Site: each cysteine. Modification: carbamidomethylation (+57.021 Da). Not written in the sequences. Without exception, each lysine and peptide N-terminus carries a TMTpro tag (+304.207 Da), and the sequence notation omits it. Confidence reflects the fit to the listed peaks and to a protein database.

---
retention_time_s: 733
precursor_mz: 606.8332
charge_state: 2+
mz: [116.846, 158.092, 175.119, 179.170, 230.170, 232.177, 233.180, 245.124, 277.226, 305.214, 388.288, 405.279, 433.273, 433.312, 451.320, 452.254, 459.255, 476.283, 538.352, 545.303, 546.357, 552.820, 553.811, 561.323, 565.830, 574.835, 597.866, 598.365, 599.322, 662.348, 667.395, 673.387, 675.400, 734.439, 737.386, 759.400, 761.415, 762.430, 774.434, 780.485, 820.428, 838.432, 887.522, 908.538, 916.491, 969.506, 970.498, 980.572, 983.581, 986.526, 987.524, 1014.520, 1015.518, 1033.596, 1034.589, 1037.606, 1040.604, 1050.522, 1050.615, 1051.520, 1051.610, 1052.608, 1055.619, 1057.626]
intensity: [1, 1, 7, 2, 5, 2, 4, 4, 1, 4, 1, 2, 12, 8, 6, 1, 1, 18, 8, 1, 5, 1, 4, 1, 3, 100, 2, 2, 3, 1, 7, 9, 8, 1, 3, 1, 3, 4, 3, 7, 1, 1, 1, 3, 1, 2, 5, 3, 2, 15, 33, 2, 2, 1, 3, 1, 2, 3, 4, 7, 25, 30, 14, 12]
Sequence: M(ox)VADTISR
Posterior probability: 0.90
Precursor error: +1.1 ppm | Source protein: Villin-1 (Vil1, Q62468) | Taxon: Mus musculus | Measured neutral mass: 1211.652 Da | Stretches of unproven order: A3-D4, I6-S7
Peaks accounted for: y1-NH3 at 158.09; y1 at 175.12; y2-NH3 at 245.12; whole tag at 305.21; b1 at 452.25; y4-NH3 at 459.26; y4 at 476.28; precursor-CH4SO^2+ at 574.84; y6 at 662.35; b4-CH4SO at 673.39; b4 at 737.39; y7 at 761.42; b5-CH4SO at 774.43; b5-H2O at 820.43; b5 at 838.43; b6-CH4SO at 887.52

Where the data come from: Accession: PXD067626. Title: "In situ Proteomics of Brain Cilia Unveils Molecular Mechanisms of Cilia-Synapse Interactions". Organism: Mus musculus. Conditions of this sample: extract: streptavidin-enriched biotinylated proteins; fraction: fraction 5. Proteolysis: trypsin. Which fragmentation method? HCD.